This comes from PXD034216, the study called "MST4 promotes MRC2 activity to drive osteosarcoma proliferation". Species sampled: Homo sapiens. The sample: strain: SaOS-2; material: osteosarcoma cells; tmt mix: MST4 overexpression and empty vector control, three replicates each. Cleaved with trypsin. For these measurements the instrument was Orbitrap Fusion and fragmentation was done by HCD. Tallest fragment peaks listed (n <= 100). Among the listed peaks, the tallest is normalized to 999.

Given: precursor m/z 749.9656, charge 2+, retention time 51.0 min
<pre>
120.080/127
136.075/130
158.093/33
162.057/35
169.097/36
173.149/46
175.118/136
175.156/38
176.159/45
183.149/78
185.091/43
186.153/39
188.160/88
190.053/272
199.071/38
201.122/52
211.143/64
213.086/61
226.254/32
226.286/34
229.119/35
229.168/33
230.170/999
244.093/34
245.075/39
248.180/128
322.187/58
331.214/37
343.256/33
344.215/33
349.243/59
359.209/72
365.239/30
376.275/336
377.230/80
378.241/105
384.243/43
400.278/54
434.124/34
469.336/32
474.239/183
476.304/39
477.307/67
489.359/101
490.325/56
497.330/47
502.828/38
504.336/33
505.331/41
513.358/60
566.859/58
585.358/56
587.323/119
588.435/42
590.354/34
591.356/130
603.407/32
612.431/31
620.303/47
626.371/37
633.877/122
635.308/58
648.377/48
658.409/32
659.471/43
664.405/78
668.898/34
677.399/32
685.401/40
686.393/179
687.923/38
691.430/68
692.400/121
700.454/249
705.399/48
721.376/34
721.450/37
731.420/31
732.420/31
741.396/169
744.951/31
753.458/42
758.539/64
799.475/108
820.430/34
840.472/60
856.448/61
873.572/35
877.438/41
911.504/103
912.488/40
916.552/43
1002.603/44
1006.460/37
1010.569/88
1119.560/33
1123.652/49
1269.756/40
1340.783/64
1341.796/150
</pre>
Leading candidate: (tmt)-EDIVIPLNK(tmt)
Estimated probability: 0.95
Modified residues: a TMT 6/10/11-plex tag on the N-terminus and a TMT 6/10/11-plex tag on K9; Mass error: -0.4 ppm; Bonds covered: 7 of 8; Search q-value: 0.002; Species: Homo sapiens; Neutral mass: 1497.917 Da; Residues the ladder does not order: L7-N8
Identified fragments: {"cleaved tag": 230.170, "a1": 331.214, "b1": 359.209, "y1": 376.275, "b2": 474.239, "b3": 587.323, "y3": 603.407, "b4": 686.393, "y4": 700.454, "b5": 799.475, "b8": 1123.652}
Likely co-fragmented peptide: (tmt)-PGIEDVAVLK(tmt), charge 2, m/z 749.97; its peaks: b2 384.243, y2 489.359, b3 497.330, b4 626.371, b5 741.396, b7 911.504, y7 1002.603, b8 1010.569